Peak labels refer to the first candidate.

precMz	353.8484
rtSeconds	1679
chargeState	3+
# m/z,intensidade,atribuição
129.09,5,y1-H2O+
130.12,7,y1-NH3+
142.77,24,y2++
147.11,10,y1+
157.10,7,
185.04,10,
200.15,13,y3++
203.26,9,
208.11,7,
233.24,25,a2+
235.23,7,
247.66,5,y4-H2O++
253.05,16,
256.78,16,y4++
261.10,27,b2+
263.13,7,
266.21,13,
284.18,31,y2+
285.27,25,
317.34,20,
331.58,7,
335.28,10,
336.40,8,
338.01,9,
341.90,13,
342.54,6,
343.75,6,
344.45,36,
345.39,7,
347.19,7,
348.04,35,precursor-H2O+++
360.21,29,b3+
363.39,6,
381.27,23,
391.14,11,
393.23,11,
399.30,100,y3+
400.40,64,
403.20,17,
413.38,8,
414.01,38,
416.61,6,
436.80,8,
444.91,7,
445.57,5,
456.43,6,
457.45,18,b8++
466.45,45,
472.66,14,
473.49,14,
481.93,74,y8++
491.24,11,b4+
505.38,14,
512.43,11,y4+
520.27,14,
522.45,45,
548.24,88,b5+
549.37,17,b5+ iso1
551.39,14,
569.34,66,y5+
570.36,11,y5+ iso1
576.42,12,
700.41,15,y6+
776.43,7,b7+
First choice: PYVMGIDHK
Probability correct: 0.99
Mods: none
Calculated mass: 1058.5219 Da
Mass error: +1.4 ppm
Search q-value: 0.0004
Measured neutral mass: 1058.523 Da
Order not shown by the fragments: none

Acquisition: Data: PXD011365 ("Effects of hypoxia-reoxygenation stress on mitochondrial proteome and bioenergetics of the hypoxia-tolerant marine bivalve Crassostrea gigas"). The sample was sourced from Magallana gigas. Conditions of this sample: material: gill mitochondria. Digested with trypsin. Frag. method: CID. Fragment tolerance: 0.5 m/z.